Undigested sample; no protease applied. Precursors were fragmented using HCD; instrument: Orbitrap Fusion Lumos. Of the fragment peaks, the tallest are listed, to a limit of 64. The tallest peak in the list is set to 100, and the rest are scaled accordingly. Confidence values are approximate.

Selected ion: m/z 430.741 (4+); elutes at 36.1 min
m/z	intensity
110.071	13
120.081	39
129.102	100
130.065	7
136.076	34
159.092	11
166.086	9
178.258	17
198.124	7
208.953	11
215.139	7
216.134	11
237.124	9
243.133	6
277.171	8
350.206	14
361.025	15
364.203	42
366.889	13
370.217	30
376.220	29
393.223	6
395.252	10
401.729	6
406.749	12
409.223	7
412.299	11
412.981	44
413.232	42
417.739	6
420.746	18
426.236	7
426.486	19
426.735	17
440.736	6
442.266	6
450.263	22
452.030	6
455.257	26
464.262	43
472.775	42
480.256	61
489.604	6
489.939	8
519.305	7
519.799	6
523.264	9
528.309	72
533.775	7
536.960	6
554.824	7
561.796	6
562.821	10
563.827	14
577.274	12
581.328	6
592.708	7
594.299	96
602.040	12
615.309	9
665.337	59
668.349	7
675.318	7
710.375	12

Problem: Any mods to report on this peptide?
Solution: None to report.

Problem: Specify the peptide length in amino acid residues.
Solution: It contains 14 residues.

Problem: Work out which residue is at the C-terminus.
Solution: Alanine (A).

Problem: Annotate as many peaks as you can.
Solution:
120.08 F immonium
159.09 W immonium
198.12 SK-18 internal
215.14 EL-28 internal
216.13 SK internal
237.12 y2
243.13 EL internal
364.20 b5^2
376.22 b9^3
393.22 y3
395.25 b3-17
420.75 b6^2
426.24 parent-18^4
426.49 parent-17^4
426.74 parent-17^4 M+1
440.74 y8^2
455.26 b7-18^2
464.26 b7^2
480.26 y4
519.31 b8-18^2
519.80 b8-17^2
528.31 b8^2
554.82 b9-18^2
561.80 y10^2
563.83 b9^2
577.27 y5-17
581.33 b4-17
594.30 y5
665.34 y6
710.38 b5-17

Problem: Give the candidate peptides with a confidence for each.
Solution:
  RRVWELSKANSRFA [0.99]

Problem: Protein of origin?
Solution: Antithrombin-III (SERPINC1, P01008), residues 78 to 91.